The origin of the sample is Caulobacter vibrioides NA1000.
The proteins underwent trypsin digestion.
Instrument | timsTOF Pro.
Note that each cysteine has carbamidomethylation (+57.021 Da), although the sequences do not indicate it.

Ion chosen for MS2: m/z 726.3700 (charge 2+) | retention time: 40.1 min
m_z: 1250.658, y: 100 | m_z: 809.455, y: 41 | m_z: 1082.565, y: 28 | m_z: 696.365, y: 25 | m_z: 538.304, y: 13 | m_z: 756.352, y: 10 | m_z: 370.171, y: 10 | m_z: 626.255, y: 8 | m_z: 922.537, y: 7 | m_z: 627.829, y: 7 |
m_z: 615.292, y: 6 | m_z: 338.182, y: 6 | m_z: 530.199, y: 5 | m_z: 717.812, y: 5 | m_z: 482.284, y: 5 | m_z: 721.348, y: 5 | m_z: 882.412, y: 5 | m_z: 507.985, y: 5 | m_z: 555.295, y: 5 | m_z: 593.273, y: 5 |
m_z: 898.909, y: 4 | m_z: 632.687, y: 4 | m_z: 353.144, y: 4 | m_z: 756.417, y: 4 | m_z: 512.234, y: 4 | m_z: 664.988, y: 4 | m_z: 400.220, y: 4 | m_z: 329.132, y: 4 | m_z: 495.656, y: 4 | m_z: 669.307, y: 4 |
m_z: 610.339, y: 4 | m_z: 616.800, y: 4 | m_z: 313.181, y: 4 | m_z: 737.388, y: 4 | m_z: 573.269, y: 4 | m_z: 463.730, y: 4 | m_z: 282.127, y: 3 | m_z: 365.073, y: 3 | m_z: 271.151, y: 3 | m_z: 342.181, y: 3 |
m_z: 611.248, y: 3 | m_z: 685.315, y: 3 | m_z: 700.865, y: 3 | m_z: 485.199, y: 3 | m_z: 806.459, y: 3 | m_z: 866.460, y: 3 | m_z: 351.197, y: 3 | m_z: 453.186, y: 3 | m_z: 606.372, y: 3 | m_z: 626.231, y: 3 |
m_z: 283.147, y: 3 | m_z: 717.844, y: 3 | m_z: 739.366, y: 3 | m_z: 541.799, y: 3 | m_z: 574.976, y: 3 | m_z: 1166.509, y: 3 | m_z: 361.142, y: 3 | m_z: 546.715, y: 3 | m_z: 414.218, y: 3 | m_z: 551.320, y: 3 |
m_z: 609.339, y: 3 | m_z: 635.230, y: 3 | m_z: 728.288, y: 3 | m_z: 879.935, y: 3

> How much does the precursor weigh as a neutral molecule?
M = (m/z − 1.00728) × 2 = 1450.725 Da.

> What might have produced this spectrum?
SNPACLISAVTYR
Match confidence: 99%

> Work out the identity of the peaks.
- y2+ +YR, 338.18
- y4+ +VT, 538.30
- y5+ +A, 609.34
- y6+ +S, 696.37
- y7+ +I, 809.46
- y8+ +L, 922.54
- y9+ +C, 1082.57
- y11+ +PA, 1250.66
- b4+, 370.17
- b5+ +C, 530.20
- b4-NH3+, 353.14
- b6-NH3+, 626.26
- precursor-NH3++, 717.84
- internal-PACLI, 555.30

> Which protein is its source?
Glyoxalase family protein (CCNA_01338, A0A0H3C7N5), residues 2 to 14.

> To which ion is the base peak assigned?
At m/z 1250.658 the ion is y11+, which denotes the last 11 residues (PACLISAVTYR), charge 1+.

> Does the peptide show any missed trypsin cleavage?
The peptide contains none.

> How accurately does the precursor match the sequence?
The calculated value is m/z 726.3692, and the resulting error is +1.1 ppm.